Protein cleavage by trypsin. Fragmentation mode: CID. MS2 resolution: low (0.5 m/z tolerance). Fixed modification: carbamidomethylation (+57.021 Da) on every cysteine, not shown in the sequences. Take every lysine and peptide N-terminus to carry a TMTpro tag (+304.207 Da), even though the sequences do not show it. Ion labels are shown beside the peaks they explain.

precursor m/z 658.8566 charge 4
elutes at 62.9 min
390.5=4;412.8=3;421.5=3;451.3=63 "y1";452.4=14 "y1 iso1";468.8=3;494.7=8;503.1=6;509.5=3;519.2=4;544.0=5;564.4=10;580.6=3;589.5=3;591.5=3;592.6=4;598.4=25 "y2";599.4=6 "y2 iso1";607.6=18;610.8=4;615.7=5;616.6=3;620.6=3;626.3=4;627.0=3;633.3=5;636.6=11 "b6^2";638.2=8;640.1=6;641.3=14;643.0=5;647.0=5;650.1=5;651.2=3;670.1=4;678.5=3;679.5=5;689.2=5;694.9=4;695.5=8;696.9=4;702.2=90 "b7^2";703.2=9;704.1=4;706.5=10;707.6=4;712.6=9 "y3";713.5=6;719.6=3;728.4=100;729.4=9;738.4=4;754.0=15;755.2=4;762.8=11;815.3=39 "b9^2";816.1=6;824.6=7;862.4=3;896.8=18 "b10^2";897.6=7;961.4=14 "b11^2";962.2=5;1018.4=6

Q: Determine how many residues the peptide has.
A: 14 residues long.

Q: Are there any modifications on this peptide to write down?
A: The answer is no.

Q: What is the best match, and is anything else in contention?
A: KAGYQDMPEYENFK - secure

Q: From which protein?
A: Protein transport protein Sec23B (SEC23B, Q15437), residues 671 to 684.

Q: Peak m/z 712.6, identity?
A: m/z 712.6, ion y3, the last 3 residues (NFK), charge 1+.

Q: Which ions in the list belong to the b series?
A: b6, b7, b9, b10 and b11.